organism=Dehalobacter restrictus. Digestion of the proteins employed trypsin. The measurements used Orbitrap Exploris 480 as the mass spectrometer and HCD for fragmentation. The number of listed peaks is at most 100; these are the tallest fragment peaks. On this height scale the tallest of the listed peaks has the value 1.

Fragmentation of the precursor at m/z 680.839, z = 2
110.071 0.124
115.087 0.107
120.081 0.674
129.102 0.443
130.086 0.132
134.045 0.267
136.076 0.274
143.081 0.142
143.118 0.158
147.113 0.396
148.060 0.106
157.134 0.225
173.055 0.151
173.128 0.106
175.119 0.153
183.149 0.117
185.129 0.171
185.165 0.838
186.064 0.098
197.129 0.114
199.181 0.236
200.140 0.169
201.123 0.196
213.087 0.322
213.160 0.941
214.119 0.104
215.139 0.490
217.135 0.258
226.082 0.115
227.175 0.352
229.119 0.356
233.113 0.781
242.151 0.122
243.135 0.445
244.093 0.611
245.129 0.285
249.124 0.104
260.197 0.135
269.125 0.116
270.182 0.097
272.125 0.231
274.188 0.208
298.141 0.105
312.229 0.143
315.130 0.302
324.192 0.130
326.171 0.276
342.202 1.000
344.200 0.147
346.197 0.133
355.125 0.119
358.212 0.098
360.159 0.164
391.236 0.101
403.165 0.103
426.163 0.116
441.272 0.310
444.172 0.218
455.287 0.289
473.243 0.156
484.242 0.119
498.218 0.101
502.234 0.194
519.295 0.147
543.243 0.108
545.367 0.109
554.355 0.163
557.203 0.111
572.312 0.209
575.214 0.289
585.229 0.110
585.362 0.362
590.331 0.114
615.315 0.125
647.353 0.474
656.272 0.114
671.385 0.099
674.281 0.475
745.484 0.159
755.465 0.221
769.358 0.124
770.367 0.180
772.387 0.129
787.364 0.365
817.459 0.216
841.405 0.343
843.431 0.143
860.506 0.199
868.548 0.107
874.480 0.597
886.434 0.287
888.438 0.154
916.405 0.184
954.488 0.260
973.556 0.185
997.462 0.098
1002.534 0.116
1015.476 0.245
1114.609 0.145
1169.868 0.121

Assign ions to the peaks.
y1 +D = 134.045; y2 +V = 233.113; y3 +L = 346.197; b2 +GD = 173.055; b3 +A = 244.093; b4 +A = 315.130; b5 +E = 444.172; b6 +M = 575.214; b7 +V = 674.281; b8 +L = 787.364; b9 +V = 886.434; b10 +E = 1015.476; b3-H2O = 226.082; b5-H2O = 426.163; b6-H2O = 557.203; b7-H2O = 656.272; b8-H2O = 769.358; b10-H2O = 997.462; int. AAE = 272.125; int. VLV = 312.229; int. LVE-H2O = 324.192; int. LVE = 342.202; int. MVL = 344.200; int. EMV = 360.159; int. AAEM = 403.165; int. VLVE = 441.272; int. LVEL = 455.287; int. EMVL = 473.243

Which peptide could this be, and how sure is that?
- GDAAEMVLVELVD, confident, 99%
Likely interfering peptide: ILIVDDEPGIIDSLSVVLK, 3+, precursor 680.06. Ions: y1 = 147.113; b2 = 227.175; y2 = 260.197; y5 = 545.367; b5 = 554.355; y7 = 745.484; y8 = 860.506